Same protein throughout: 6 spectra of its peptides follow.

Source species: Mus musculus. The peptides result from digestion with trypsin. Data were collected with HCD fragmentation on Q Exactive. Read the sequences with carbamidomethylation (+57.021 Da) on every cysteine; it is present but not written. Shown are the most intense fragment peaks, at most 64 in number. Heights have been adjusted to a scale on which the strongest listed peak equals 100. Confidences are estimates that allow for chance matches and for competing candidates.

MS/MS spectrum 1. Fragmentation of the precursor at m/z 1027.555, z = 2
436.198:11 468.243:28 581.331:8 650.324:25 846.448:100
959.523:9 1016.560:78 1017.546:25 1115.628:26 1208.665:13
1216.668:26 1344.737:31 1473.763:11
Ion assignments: y3 +TCR at 436.198, y5 +TL at 650.324, y7 +PV at 846.448, y8 +L at 959.523, y9 +G at 1016.560, y10 +V at 1115.628, y11 +T at 1216.668, y12 +Q at 1344.737, y13 +E at 1473.763, b4 at 468.243, b5 +I at 581.331, b11 at 1208.665
Rank 1: (-17.03)-QLKDIEQTVGLPVTLTCR (confident, 99%)

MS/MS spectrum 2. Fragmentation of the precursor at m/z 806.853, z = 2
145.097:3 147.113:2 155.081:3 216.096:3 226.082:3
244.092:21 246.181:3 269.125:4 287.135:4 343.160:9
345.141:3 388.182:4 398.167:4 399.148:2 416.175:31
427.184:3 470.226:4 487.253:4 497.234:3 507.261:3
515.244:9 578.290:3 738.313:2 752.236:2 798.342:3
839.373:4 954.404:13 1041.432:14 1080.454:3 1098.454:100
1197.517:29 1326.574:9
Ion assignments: y1 +K at 147.113, y2 +V at 246.181, y4 +CT at 507.261, y5 +A at 578.290, y6 +C at 738.313, y7 +T at 839.373, y8 +D at 954.404, y9 +S at 1041.432, y10 +G at 1098.454, y11 +V at 1197.517, y12 +E at 1326.574, b3 +ATN at 287.135, b4 +E at 416.175, b5 +V at 515.244, y10-H2O at 1080.454, b2-H2O at 155.081, b3-H2O at 269.125, b4-H2O at 398.167, b4-NH3 at 399.148, b5-H2O at 497.234, a2 at 145.097, a4 at 388.182, a5 at 487.253, precursor-NH3^2 at 798.342, internal TN at 216.096, internal NE-H2O at 226.082, internal NE at 244.092, internal NEV at 343.160, internal TNE at 345.141
Rank 1: ATNEVGSDTCACTVK (confident, 99%)

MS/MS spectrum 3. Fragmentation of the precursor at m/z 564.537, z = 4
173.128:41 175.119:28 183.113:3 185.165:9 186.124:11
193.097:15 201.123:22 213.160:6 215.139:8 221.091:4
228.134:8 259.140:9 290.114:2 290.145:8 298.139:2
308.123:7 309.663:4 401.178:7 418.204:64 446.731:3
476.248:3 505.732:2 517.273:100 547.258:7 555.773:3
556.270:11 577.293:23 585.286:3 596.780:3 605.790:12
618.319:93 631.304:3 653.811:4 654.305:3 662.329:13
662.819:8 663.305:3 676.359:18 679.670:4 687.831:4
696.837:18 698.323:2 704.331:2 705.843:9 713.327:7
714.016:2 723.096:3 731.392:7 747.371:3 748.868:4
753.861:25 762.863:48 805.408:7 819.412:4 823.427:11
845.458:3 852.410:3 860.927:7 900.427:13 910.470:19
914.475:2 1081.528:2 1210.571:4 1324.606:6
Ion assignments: y1 +R at 175.119, y2 +D at 290.145, y3 +Q at 418.204, y4 +V at 517.273, y4^2 at 259.140, y5 +T at 618.319, y5^2 at 309.663, y7 +NL at 845.458, b2 +VT at 201.123, b10 at 1081.528, b11 +E at 1210.571, b11^2 at 605.790, b12^2 +L at 662.329, b13^2 +S at 705.843, b14^2 +N at 762.863, b15^2 +L at 819.412, y3-NH3 at 401.178, y8-H2O at 914.475, b2-H2O at 183.113, b3-H2O at 298.139, b11-H2O^2 at 596.780, b12-NH3^2 at 653.811, b13-H2O^2 at 696.837, b14-H2O^2 at 753.861, b16-H2O^2 at 860.927, b17-H2O^2 at 910.470, a2 at 173.128, internal LT at 215.139, internal NL at 228.134
Rank 1: VTDADNKHSLELSNLTVQDR (confident, 99%)

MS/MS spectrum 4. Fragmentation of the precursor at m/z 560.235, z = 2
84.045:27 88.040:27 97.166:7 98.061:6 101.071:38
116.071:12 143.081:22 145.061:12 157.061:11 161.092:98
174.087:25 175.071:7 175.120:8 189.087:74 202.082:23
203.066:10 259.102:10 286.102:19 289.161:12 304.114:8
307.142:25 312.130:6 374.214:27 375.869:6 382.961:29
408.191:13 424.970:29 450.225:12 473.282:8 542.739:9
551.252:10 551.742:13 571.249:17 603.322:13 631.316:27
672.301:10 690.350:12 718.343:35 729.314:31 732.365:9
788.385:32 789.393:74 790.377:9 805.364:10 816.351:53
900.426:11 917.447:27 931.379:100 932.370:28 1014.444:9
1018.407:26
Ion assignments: y2 +CK at 307.142, y3 +T at 408.191, y4 +Y at 571.249, y5 +T at 672.301, y6 +G at 729.314, y7 +S at 816.351, y8 +D at 931.379, y9 +S at 1018.407, b2 +TS at 189.087, b3 +D at 304.114, b3-H2O at 286.102, a2 at 161.092, internal SG at 145.061, internal SD-CO at 175.071, internal SD at 203.066, imm. D at 88.040
Rank 1: TSDSGTYTCK (confident, 99%)

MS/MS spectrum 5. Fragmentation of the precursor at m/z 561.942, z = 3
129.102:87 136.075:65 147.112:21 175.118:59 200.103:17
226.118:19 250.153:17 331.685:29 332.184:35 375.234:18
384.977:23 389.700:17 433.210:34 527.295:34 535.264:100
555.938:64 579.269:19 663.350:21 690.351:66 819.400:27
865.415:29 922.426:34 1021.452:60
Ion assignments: y1 +R at 175.118, y3 +SI at 375.234, y4 +C at 535.264, y5 +K at 663.350, y5^2 at 332.184, y6^2 +D at 389.700, y7 +S at 865.415, y7^2 at 433.210, y9^2 +YE at 579.269, b5 at 527.295, b6 +Y at 690.351, b7 +E at 819.400, b9 +SD at 1021.452, precursor-H2O^3 at 555.938, imm. Y at 136.075
Rank 1: AGREIYESDKCSIR (confident, 99%)

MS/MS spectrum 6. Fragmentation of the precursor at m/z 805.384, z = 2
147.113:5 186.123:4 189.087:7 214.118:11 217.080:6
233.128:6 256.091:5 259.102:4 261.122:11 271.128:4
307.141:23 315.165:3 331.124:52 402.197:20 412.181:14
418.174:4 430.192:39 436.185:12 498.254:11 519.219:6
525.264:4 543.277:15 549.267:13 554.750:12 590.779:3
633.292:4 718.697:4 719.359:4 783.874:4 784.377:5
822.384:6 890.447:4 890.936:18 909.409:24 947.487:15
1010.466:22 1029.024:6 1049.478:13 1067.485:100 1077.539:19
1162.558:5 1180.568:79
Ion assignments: y1 +K at 147.113, y2 +C at 307.141, y3 +E at 436.185, y4 +L at 549.267, y6 +CI at 822.384, y7 +S at 909.409, y8 +T at 1010.466, y9 +G at 1067.485, y10 +L at 1180.568, y10^2 at 590.779, b2 +DT at 217.080, b4 +GG at 331.124, b5 +V at 430.192, b6 +L at 543.277, y3-H2O at 418.174, y9-H2O at 1049.478, y10-H2O at 1162.558, b3-H2O at 256.091, b5-H2O at 412.181, b6-H2O at 525.264, a2 at 189.087, a5 at 402.197, internal GGV at 214.118, internal TGGV at 315.165
Rank 1: DTGGVLGTSCILECK (confident, 99%)

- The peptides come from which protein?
  Titin (Ttn, A2ASS6).